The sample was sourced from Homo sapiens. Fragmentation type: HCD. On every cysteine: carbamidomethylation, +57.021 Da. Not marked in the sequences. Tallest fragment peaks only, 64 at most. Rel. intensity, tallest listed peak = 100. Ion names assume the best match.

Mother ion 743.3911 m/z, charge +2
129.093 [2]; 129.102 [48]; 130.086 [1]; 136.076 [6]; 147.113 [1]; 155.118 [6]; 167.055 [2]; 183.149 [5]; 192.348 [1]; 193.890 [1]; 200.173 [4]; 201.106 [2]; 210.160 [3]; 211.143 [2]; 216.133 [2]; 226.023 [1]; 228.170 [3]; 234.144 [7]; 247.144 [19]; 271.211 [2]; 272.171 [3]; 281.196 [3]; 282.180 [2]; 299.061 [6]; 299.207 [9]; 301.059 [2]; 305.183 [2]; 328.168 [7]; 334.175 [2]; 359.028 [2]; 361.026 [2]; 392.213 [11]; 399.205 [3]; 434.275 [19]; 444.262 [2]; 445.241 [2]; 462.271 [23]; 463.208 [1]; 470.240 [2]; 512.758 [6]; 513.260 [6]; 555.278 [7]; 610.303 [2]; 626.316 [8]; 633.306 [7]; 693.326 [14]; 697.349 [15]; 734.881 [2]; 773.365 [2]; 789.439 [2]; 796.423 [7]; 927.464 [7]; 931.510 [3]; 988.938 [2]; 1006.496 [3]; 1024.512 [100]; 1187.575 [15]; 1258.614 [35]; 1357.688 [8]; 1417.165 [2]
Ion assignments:
  147.113 y1 +K
  234.144 y2 +S
  305.183 y3 +A
  392.213 y4 +S
  555.278 y5 +Y
  626.316 y6 +A
  697.349 y7 +A
  796.423 y8 +V
  927.464 y9 +M
  1024.512 y10 +P
  512.758 y10²⁺
  1187.575 y11 +Y
  1258.614 y12 +A
  1357.688 y13 +V
  228.170 b2 +KV
  299.207 b3 +A
  462.271 b4 +Y
  789.439 b7 +PMV
  931.510 b9 +AA
  129.102 y1-H2O
  130.086 y1-NH3
  216.133 y2-H2O
  1006.496 y10-H2O
  210.160 b2-H2O
  211.143 b2-NH3
  281.196 b3-H2O
  282.180 b3-NH3
  444.262 b4-H2O
  445.241 b4-NH3
  200.173 a2
  271.211 a3
  434.275 a4
  734.881 prec-NH3²⁺
  328.168 PMV internal
  334.175 VAY internal
  399.205 PMVA internal
  470.240 PMVAA internal
  633.306 PMVAAY internal
  136.076 immonium Y
  513.260 y10²⁺ M+1
Peptide candidates:
#1 KVAYPMVAAYSASK - very strong, 99%
Modified residues: none
Formula: C68H108N16O19S
Monoisotopic mass: 1484.7697 Da
Precursor error: -1.4 ppm
Intensity explained: 84%